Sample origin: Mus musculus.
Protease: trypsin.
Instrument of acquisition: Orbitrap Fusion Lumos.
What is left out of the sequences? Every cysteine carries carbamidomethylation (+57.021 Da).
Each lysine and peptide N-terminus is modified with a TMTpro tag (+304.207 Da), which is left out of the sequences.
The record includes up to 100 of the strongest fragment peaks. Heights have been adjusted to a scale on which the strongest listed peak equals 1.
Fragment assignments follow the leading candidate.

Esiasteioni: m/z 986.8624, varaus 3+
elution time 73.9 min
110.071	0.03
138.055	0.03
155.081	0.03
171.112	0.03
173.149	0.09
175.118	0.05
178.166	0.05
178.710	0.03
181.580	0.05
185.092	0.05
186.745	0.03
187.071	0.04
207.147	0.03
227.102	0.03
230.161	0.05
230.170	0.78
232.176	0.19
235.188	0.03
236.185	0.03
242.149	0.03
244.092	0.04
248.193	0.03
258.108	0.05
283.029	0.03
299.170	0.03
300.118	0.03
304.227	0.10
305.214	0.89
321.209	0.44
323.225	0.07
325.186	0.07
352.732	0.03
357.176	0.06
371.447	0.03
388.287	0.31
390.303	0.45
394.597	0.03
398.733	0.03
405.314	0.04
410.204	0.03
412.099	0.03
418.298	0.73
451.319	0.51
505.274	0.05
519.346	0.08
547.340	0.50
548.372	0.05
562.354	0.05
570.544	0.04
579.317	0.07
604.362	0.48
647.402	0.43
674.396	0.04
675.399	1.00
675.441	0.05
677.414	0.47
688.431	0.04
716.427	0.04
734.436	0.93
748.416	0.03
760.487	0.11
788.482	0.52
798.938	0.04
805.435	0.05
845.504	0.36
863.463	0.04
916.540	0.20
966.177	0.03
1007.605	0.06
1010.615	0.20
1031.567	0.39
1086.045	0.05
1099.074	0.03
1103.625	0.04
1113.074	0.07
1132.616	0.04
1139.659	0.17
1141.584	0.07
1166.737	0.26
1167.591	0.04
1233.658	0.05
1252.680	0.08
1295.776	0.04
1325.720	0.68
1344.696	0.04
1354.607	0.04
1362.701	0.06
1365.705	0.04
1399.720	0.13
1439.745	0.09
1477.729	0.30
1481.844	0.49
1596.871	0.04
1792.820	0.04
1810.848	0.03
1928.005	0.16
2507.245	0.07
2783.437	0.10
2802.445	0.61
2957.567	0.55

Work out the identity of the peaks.
y(1) = 451.319, y(3) = 677.414, y(4) = 734.436, y(5) = 1166.737, y(6) = 1295.776, y(8) = 1481.844, y(9) = 1596.871, y(9)++ = 798.938, y(10)++ = 863.463, y(12) = 1928.005, y(15)++ = 1086.045, b(1) = 418.298, b(2) = 547.340, b(3) = 604.362, b(4) = 675.399, b(5) = 788.482, b(6) = 845.504, b(7) = 916.540, b(8) = 1031.567, b(9) = 1132.616, b(10) = 1233.658, b(11) = 1362.701, b(12) = 1477.729, b(16)++ = 1113.074, b(17)++ = 1141.584, y(2)-H2O = 562.354, y(4)-H2O = 716.427, b(11)-H2O = 1344.696, a(1) = 390.303, a(2) = 519.346, a(4) = 647.402, a(5) = 760.487, int. GP = 155.081, int. LG = 171.112, int. EG = 187.071, int. PE = 227.102, int. GAL = 242.149, int. GAD = 244.092, int. EGA = 258.108, int. GALG = 299.170, int. LGAD = 357.176, int. GEEK = 748.416, tag ion = 305.214

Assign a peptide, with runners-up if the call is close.
LEGALGADTTEDGEEKGPEK
Probability: 0.99